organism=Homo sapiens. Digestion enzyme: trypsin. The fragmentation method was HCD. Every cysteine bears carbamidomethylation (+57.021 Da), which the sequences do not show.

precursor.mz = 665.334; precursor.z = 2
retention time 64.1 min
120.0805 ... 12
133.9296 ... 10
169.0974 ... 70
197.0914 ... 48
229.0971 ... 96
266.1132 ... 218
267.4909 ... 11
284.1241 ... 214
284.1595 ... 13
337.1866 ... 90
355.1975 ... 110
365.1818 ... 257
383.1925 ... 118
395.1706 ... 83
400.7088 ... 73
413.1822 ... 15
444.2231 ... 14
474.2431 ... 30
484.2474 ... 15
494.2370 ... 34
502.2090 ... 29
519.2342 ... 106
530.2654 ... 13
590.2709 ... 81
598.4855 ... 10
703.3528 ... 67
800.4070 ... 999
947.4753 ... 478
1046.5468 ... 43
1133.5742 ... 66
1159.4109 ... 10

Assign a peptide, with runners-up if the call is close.
(+42.01)-GPSVFPLAPCSR
Estimated confidence: 0.99

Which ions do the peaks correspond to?
120.0805 [immonium F]; 169.0974 [a2]; 197.0914 [b2]; 266.1132 [b3-18]; 284.1241 [b3]; 284.1595 [internal-PSV]; 355.1975 [a4]; 365.1818 [b4-18]; 383.1925 [b4]; 400.7088 [y7(2+)]; 474.2431 [y8(2+)]; 502.2090 [y4-17]; 519.2342 [y4]; 530.2654 [b5]; 590.2709 [y5]; 703.3528 [y6]; 800.4070 [y7]; 947.4753 [y8]; 1046.5468 [y9]; 1133.5742 [y10]

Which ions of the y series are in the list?
y4, y5, y6, y7, y8, y9 and y10.